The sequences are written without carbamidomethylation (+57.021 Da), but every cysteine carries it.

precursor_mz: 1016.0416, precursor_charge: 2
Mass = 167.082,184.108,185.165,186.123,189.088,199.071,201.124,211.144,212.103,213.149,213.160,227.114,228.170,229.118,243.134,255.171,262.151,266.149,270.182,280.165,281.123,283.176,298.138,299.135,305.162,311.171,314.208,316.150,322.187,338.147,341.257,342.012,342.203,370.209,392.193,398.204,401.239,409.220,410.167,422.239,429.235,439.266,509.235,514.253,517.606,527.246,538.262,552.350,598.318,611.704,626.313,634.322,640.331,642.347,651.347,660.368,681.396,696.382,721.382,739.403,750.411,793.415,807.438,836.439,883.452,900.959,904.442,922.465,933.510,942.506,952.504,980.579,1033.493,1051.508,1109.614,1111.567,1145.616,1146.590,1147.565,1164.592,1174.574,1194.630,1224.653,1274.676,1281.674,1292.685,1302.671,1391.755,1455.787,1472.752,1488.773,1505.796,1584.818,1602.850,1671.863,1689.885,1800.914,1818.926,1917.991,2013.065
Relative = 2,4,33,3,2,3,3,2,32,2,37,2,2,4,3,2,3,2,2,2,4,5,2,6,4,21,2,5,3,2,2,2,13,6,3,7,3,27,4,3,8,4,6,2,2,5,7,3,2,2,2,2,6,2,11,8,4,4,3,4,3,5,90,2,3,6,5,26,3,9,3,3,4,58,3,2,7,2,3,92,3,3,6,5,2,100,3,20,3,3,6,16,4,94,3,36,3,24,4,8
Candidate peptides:
1) IVESPNVKLEDGVLESRF [very strong]
Mods: none; Formula: C90H147N23O30; Matched intensity: 87%; Bond coverage: 17 of 17; Observed mass: 2030.069 Da; Residues whose order the peaks leave open: none
Ions assigned: 184.108 PN-CO internal | 185.165 a2 | 201.124 VE-CO internal | 212.103 PN internal | 213.160 b2 | 228.170 VK internal | 229.118 VE internal | 243.134 LE internal | 270.182 GVL internal | 281.123 SPN-H2O internal | 298.138 VES-H2O internal | 299.135 SPN internal | 305.162 y2-NH3 | 311.171 PNV internal | 314.208 a3 | 316.150 VES internal | 322.187 y2 | 341.257 VKL internal | 342.203 b3 | 392.193 y3-NH3 | 398.204 SPNV internal | 401.239 a4 | 409.220 y3 | 429.235 b4 | 439.266 PNVK internal | 538.262 y4 | 552.350 PNVKL internal | 634.322 y5-NH3 | 640.331 b6 | 651.347 y5 | 681.396 PNVKLE internal | 696.382 y12²⁺ | 721.382 b7-H2O | 739.403 b7 | 750.411 y6 | 793.415 y14-NH3²⁺ | 807.438 y7 | 836.439 y15-H2O²⁺ | 900.959 y16-H2O²⁺ | 922.465 y8 | 933.510 b17²⁺ | 980.579 b9 | 1033.493 y9-H2O | 1051.508 y9 | 1109.614 b10 | 1146.590 y10-H2O | 1147.565 y10-NH3 | 1164.592 y10 | 1224.653 b11 | 1274.676 y11-H2O | 1281.674 b12 | 1292.685 y11 | 1391.755 y12 | 1488.773 y13-NH3 | 1505.796 y13 | 1602.850 y14 | 1671.863 y15-H2O | 1689.885 y15 | 1800.914 y16-H2O | 1818.926 y16 | 1917.991 y17

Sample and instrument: Organism of origin: Caenorhabditis elegans. Experimental condition: strain: syp-4::ha(ie29); gfp::cosa-1(meIs8); genotype: HA-tagged SYP-4, GFP-tagged COSA-1; material: meiotic nuclei from germline; time: young adult (48 hours after L1); medium: peptone-enriched nematode growth medium with E. coli OP50; treatment: bait: anti-HA antibody (SYP-4::HA); extract: anti-HA immunoprecipitation, in-gel digestion. Proteins were digested with chymotrypsin.